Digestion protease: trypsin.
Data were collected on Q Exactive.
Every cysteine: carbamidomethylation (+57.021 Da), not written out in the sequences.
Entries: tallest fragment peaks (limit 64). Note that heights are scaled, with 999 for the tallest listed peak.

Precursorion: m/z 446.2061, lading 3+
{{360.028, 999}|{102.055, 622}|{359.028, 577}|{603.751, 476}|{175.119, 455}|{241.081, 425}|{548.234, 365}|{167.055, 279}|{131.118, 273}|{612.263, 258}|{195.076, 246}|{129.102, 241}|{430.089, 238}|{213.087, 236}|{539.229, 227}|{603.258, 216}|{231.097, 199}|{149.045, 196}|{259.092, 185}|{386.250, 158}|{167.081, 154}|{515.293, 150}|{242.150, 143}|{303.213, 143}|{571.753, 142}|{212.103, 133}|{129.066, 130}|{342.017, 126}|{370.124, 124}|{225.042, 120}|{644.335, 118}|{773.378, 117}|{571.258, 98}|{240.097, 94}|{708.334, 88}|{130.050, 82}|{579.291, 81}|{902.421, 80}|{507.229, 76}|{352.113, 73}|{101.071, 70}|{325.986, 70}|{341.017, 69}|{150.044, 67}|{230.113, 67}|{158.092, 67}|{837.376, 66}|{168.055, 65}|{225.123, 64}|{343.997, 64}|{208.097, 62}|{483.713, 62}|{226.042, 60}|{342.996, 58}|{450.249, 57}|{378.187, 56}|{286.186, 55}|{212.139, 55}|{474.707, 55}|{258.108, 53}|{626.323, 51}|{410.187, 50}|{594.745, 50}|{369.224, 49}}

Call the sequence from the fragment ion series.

With m/z 446.2061 and charge 3+, the precursor has a neutral mass of 1335.596 Da.

y ladder, read from the C-terminal end, beginning with water plus a proton (19.018):
y1 175.119: +156.101 = R
y2 303.213: +128.094 = K
y3 450.249: +147.036 = M(+15.99)
y4 579.291: +129.042 = E
y5 708.334: +129.043 = E
y6 837.376: +129.042 = E
From the last y ion to the whole peptide (MH+): 499.23 = an unresolved gap

From these steps alone: (499.23 Da)EEEM(+15.99)KR.

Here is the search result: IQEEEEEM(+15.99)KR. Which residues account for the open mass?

IQEE accounts for the 499.23 gap (calc. 499.228).
Peptide mass: 1335.598 Da (calculated).

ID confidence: near certain
Fragment assignments:
101.071: imm. Q
102.055: imm. E
158.092: y(1)-NH3
175.119: y(1)
225.123: b(2)-NH3
242.150: b(2)
286.186: y(2)-NH3
303.213: y(2)
386.250: y(3)-CH4SO
410.187: y(6)-H2O++
450.249: y(3)
474.707: y(7)-H2O++
483.713: y(7)++
515.293: y(4)-CH4SO
539.229: y(8)-H2O++
548.234: y(8)++
579.291: y(4)
603.258: y(9)-H2O++
603.751: y(9)-NH3++
612.263: y(9)++
644.335: y(5)-CH4SO
708.334: y(5)
773.378: y(6)-CH4SO
837.376: y(6)
902.421: y(7)-CH4SO